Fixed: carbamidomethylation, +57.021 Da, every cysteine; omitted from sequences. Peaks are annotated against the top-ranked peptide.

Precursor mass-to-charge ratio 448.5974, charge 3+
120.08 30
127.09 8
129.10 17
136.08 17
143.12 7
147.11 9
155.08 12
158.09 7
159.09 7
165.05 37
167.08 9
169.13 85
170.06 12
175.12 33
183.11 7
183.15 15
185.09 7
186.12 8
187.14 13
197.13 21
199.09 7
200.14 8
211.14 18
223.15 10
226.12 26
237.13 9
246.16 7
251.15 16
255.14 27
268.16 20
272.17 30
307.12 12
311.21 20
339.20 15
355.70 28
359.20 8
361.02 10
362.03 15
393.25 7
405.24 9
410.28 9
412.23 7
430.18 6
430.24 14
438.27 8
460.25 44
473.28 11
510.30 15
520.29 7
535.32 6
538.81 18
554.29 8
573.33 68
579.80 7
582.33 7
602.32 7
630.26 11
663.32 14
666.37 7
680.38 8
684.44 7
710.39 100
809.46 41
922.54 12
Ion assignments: y1+ +R at 175.12; y2+ +P at 272.17; y4+ +ST at 460.25; y5+ +L at 573.33; y6+ +H at 710.39; y6++ at 355.70; y7+ +V at 809.46; y7++ at 405.24; y8+ +L at 922.54; y9++ +P at 510.30; y10++ +G at 538.81; b2+ +PV at 197.13; b3+ +A at 268.16; b6+ +GPL at 535.32; y1-NH3+ at 158.09; y2-NH3+ at 255.14; a2+ at 169.13; internal-GP-CO at 127.09; internal-GP at 155.08; internal-PL-CO at 183.15; internal-PL at 211.14; internal-HL-CO at 223.15; internal-AGP at 226.12; internal-VH at 237.13; internal-HL at 251.15; internal-AGPL at 339.20
Peptide: PVAGPLVHLSTPR, very strong
Calculated mass: 1342.7721 Da
Intensity explained: 63%
Cleavages seen: 10 of 12
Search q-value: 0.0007
Protein match: Methylcrotonoyl-CoA carboxylase subunit alpha, mitochondrial (MCCC1, Q96RQ3)

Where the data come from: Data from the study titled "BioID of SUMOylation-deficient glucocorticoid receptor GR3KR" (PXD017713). The sample material stems from Homo sapiens. Digestion: trypsin. Acquisition details: instrument LTQ Orbitrap Elite, fragmentation HCD.